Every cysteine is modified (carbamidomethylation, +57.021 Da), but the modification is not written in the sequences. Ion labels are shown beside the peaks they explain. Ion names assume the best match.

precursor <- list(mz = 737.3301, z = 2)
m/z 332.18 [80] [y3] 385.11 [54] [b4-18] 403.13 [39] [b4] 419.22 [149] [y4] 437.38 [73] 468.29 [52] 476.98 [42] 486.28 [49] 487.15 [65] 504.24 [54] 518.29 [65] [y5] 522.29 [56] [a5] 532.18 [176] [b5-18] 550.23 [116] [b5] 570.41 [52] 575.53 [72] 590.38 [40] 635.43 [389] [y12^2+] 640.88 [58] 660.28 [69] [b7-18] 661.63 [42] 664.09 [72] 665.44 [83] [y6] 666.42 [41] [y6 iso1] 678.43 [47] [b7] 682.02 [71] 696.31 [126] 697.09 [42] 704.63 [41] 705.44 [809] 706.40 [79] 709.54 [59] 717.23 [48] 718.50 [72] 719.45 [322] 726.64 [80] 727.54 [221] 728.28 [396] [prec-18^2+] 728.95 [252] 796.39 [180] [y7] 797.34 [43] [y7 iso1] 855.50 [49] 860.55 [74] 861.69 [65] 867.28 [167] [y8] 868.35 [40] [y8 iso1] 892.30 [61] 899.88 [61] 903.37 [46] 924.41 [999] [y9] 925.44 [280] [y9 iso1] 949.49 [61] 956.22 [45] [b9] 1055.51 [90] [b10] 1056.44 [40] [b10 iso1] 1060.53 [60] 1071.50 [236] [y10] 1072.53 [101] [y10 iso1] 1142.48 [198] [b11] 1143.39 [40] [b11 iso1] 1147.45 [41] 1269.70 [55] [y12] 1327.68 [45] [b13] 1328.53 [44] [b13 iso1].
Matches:
* M(ox)GPTFGAMM(ox)VSGQK: high
* M(ox)GPTFGAM(ox)MVSGQK: very low
The doubt is over which residue is modified.
Formula: C61H100N16O20S3; Theoretical neutral mass: 1472.6462 Da; Share of listed intensity explained: 56%; Cleavages seen: 10 of 13; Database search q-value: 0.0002; Protein: Thiamine thiazole synthase, chloroplastic (THI1, A0A8T2R0D7); Position in protein: 309-322; Residues whose order the peaks leave open: M1-G2, P3-T4, G12-Q13

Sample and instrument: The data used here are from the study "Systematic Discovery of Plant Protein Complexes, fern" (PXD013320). The material is from Ceratopteris richardii. Proteolytic enzyme: trypsin. Recorded on Orbitrap Fusion. Fragment masses are of low resolution, good to about 0.5 m/z.